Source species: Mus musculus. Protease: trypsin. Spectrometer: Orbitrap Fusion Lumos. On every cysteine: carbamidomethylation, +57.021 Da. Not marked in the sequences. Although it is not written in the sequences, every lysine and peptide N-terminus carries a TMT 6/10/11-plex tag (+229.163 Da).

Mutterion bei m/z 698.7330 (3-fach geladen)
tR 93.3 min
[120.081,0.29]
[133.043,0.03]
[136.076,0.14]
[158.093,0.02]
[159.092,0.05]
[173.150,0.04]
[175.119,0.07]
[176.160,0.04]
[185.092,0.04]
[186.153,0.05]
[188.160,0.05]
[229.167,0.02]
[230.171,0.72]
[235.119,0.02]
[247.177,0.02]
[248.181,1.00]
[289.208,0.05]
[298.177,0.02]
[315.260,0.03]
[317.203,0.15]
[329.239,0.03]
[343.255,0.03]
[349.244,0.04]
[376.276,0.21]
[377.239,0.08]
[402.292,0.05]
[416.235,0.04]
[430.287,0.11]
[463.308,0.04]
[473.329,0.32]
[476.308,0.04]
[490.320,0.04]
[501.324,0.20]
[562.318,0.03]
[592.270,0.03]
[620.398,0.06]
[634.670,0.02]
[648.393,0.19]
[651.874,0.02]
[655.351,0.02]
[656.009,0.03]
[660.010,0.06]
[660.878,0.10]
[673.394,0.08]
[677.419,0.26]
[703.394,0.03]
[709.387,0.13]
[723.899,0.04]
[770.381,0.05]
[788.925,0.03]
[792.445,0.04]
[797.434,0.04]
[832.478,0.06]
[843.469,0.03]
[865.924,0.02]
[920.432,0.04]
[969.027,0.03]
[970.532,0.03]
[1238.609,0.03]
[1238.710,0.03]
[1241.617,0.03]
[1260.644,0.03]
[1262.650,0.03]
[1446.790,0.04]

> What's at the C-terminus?
Lysine, K.

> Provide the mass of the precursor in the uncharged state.
Mass (neutral) 2093.177 Da, computed as (m/z − 1.00728) × 3.

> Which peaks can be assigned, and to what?
230.171 [tag ion] | 473.329 [y2] | 120.081 [imm. F] | 677.419 [y4] | 376.276 [y1] | 501.324 [b3] | 648.393 [b4] | 317.203 [b1] | 709.387 [b12^2+] | 430.287 [b2] | 832.478 [b6] | 620.398 [y3] | 402.292 [a2] | 289.208 [a1] | 1446.790 [y12] | 797.434 [y13^2+] | 792.445 [y5] | 723.899 [y12^2+] | 788.925 [y13-17^2+] | 298.177 [internal PSI] | 651.874 [b11^2+]

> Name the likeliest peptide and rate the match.
SIAFPSIGSGRN[+0.9840]GFPK
Reliability: secure

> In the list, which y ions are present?
y1, y2, y3, y4, y5, y12 and y13.

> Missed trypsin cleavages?
1, on the C-terminal side of R11.